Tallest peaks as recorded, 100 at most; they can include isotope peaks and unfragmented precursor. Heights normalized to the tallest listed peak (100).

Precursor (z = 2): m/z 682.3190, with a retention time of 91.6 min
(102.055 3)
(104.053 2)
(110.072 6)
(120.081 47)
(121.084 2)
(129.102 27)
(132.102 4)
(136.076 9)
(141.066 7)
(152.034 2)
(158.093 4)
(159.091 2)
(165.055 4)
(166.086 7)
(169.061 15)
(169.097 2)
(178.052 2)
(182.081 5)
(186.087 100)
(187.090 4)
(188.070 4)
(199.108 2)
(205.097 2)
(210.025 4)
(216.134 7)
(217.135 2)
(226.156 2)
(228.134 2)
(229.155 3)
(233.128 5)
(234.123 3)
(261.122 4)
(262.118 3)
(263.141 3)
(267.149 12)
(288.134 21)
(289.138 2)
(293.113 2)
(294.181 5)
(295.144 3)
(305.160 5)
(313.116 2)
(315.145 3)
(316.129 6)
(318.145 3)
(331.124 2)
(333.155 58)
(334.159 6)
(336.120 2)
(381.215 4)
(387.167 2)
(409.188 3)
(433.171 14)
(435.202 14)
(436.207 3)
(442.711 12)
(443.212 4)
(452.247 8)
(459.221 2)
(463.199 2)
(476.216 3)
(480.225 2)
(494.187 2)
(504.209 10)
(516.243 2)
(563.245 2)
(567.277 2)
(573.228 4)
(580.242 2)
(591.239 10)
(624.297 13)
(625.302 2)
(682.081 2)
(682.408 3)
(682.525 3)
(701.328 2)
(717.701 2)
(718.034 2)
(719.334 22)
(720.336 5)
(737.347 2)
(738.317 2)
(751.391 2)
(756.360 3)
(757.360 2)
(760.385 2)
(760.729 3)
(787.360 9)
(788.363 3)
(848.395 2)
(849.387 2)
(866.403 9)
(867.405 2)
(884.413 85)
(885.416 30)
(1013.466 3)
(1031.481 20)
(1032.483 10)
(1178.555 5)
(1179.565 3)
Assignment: ANFFPYGDASKF, probability 99%
Modifications: none; Calculated monoisotopic mass: 1362.6245 Da; Share of listed intensity explained: 74%; Bond coverage: 10 of 11; Neutral mass: 1362.623 Da; Order taken from the database: A1-N2
What each peak is:
F immonium: 120.081
F immonium iso1: 121.084
Y immonium: 136.076
a2: 158.093
y1: 166.086
b2-NH3: 169.061
b2: 186.087
b2 iso1: 187.090
SK internal: 216.134
SK internal iso1: 217.135
PY-CO internal: 233.128
NF-CO internal: 234.123
PY internal: 261.122
NF internal: 262.118
FF-CO internal: 267.149
y2: 294.181
FF internal: 295.144
a3: 305.160
b3-H2O: 315.145
b3-NH3: 316.129
PYG internal: 318.145
GDAS internal: 331.124
b3: 333.155
b3 iso1: 334.159
YGD internal: 336.120
y3: 381.215
NFF internal: 409.188
PYGD internal: 433.171
y8^2+: 442.711
y8^2+ iso1: 443.212
y4: 452.247
b4-NH3: 463.199
b4: 480.225
PYGDA internal: 504.209
y9^2+: 516.243
y5: 567.277
PYGDAS internal: 591.239
y6: 624.297
y6 iso1: 625.302
y7: 787.360
y7 iso1: 788.363
y8-H2O: 866.403
y8-H2O iso1: 867.405
y8: 884.413
y8 iso1: 885.416
y9-H2O: 1013.466
y9: 1031.481
y9 iso1: 1032.483
y10: 1178.555
y10 iso1: 1179.565

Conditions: Organism of origin: Homo sapiens. Experimental condition: material: prefrontal cortex, sarkosyl-insoluble filament extract; clinical group: FTLD-TDP type C; extract: sarkosyl-insoluble, chymotrypsin digest; fraction: 1. Proteolysis: chymotrypsin. Instrument: Q Exactive Plus, HCD.